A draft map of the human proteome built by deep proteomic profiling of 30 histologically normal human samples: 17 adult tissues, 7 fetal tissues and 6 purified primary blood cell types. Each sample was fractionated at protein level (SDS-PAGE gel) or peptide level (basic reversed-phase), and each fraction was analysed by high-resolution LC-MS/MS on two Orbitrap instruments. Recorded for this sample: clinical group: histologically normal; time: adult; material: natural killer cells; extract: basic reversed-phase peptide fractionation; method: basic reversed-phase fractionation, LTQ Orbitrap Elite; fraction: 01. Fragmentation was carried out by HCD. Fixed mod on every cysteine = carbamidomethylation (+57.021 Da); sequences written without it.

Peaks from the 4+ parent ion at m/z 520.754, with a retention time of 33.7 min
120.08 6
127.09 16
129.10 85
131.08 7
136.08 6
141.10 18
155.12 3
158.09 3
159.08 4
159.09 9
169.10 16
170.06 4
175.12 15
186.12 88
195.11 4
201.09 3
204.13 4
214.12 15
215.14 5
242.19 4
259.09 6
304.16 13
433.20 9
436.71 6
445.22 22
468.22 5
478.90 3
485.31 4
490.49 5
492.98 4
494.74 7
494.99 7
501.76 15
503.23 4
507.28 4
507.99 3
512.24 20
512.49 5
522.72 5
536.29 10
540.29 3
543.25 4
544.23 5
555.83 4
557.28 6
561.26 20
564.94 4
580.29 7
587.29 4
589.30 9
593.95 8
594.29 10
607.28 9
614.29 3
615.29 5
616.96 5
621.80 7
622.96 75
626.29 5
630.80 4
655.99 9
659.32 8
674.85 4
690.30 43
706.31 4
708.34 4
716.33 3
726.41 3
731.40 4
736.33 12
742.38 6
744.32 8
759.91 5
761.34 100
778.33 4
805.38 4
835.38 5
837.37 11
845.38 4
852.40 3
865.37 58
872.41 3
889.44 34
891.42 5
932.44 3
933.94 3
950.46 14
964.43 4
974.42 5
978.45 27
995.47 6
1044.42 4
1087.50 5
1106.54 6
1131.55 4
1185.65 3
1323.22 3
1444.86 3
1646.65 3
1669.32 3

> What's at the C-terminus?
R, arginine.

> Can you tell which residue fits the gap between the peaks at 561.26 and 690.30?
Peak-to-peak difference 129.04; matches glutamate (E), residue mass 129.04.

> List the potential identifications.
NVSSRFEEEIKAEQEER, 0.99

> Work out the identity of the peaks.
y6 = 761.34, a2 = 186.12, y15+++ = 622.96, y5 = 690.30, y7 = 889.44, y7++ = 445.22, y4 = 561.26, b2 = 214.12, y1 = 175.12, y8++ = 501.76, y2 = 304.16, y14+++ M+1 = 594.29, y3 = 433.20, y16+++ = 655.99, y14+++ = 593.95, y10-H2O++ = 621.80, y7-NH3++ = 436.71, imm(F) = 120.08, internal-EE = 259.09, y9-H2O++ = 557.28, y4-NH3 = 544.23, internal-IK = 242.19, y10++ = 630.80, y9 = 1131.55, y13+++ = 564.94, y4-H2O = 543.25, internal-AE = 201.09, y1-NH3 = 158.09, y7-NH3 = 872.41, y15++ = 933.94

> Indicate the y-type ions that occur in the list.
y1, y2, y3, y4, y5, y6, y7, y8, y9, y10, y13, y14, y15 and y16.

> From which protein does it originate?
EF-hand domain-containing protein D2 (EFHD2, Q96C19), residues 202 to 218.

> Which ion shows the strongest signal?
At m/z 761.34 the ion is y6, which denotes the last 6 residues (AEQEER), charge 1+.